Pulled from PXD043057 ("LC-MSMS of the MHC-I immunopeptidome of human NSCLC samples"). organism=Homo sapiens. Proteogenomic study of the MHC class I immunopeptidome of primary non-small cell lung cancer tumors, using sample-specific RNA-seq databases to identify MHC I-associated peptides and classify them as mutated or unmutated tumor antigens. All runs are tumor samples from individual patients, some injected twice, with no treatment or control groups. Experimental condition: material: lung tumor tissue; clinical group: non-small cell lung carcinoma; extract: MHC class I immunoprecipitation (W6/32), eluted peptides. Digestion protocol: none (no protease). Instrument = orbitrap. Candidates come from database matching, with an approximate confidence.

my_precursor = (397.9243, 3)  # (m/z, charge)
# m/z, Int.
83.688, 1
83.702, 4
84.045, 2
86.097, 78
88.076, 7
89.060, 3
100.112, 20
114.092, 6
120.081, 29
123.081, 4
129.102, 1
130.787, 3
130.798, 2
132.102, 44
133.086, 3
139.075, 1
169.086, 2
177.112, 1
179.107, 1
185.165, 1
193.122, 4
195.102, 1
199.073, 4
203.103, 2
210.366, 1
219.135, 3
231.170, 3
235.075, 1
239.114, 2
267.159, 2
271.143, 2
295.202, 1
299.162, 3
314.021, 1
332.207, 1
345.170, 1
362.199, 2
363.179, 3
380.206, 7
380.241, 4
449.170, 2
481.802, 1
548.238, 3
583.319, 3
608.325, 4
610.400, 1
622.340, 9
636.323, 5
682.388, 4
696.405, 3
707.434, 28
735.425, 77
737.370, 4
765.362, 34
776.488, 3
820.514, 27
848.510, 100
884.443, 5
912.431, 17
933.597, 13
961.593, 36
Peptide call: THIRNILIVL (confidence 99%)
Monoisotopic mass: 1190.7499 Da
Explained intensity: 66%
Bonds covered: 6 of 9
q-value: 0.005
Source protein: THO complex subunit 2 (THOC2, Q8NI27)
Location: 1118-1127
Protein's organism: Homo sapiens
What each peak is:
848.51 b7
86.10 imm. L/I
735.43 b6
132.10 y1
961.59 b8
707.43 a6
820.51 a7
933.60 a8
622.34 b5
114.09 y1-H2O
231.17 y2
239.11 b2